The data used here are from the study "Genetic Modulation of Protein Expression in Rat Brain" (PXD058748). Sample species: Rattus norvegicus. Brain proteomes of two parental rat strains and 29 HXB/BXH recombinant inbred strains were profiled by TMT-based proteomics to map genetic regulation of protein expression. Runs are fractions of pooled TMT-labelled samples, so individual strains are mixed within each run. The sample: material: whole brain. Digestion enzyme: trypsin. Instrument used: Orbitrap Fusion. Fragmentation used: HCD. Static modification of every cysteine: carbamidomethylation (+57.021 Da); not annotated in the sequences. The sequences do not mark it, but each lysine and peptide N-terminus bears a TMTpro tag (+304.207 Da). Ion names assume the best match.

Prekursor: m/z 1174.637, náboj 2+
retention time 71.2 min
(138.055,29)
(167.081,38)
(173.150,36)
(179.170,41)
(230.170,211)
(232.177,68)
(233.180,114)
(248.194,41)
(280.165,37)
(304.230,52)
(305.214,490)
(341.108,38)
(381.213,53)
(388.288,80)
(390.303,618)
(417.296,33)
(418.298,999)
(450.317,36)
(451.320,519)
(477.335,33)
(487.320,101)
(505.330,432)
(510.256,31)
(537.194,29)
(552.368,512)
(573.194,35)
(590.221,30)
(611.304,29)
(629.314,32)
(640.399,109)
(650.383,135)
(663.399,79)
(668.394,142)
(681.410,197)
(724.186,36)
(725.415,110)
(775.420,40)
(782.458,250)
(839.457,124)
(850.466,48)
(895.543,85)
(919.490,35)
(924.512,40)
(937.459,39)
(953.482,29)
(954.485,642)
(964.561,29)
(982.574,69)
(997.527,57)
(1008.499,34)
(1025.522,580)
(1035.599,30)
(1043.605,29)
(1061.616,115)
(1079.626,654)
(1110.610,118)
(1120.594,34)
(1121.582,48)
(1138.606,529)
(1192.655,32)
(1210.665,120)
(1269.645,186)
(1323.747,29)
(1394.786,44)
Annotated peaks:
  451.320 y1
  552.368 y2
  681.410 y3
  782.458 y4
  895.543 y5
  982.574 y6
  1079.626 y7
  1210.665 y8
  1323.747 y9
  1394.786 y10
  418.298 b1
  505.330 b2
  668.394 b3
  725.415 b4
  839.457 b5
  954.485 b6
  1025.522 b7
  1138.606 b8
  1269.645 b9
  663.399 y3-18
  964.561 y6-18
  1061.616 y7-18
  1192.655 y8-18
  487.320 b2-18
  650.383 b3-18
  937.459 b6-17
  1008.499 b7-17
  1120.594 b8-18
  1121.582 b8-17
  390.303 a1
  477.335 a2
  640.399 a3
  997.527 a7
  1110.610 a8
  629.314 internal-PSLTET
  305.214 cleaved tag
Call: ISYGNDALMPSLTETK
Posterior probability: 0.99
Close rivals: nothing close
PTMs: only the fixed ones
Matched intensity: 86%
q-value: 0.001
Species: Rattus norvegicus
Residues whose order the peaks leave open: none